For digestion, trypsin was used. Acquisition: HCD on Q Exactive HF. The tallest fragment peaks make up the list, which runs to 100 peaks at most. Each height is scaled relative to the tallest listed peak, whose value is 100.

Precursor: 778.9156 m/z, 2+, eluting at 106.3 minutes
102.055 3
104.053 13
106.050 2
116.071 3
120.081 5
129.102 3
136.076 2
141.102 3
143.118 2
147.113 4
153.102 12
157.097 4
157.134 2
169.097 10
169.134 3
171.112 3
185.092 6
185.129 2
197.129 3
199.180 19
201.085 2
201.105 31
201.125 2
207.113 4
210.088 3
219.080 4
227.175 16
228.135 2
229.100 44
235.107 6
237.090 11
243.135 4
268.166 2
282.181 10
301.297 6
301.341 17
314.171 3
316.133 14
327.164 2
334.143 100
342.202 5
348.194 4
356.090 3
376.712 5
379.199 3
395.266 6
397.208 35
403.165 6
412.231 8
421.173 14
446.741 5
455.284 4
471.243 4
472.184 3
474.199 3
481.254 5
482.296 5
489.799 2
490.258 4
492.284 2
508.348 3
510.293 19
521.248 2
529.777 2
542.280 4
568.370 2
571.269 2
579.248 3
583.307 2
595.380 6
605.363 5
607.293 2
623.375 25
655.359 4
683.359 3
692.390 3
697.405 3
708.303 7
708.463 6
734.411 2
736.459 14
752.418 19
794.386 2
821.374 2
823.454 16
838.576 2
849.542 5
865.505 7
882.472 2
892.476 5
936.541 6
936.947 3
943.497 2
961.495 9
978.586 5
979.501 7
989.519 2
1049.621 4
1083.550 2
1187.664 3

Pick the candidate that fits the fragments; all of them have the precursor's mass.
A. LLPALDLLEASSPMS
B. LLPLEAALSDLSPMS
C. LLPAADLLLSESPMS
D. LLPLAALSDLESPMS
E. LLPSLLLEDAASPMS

A.

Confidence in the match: almost certain
Explained peaks: 102.055 = immonium E, 104.053 = immonium M, 106.050 = y1, 199.180 = a2, 219.080 = y2-H2O, 227.175 = b2, 237.090 = y2, 282.181 = internal LPA, 314.171 = internal LEA, 316.133 = y3-H2O, 334.143 = y3, 342.202 = internal LDL, 395.266 = b4, 397.208 = internal PALD, 403.165 = y4-H2O, 421.173 = y4, 455.284 = internal LDLL, 471.243 = internal DLLE, 508.348 = b5, 510.293 = internal PALDL, 579.248 = y6, 595.380 = a6, 605.363 = b6-H2O, 623.375 = b6, 708.463 = a7, 736.459 = b7, 821.374 = y8, 849.542 = b8, 978.586 = b9, 1049.621 = b10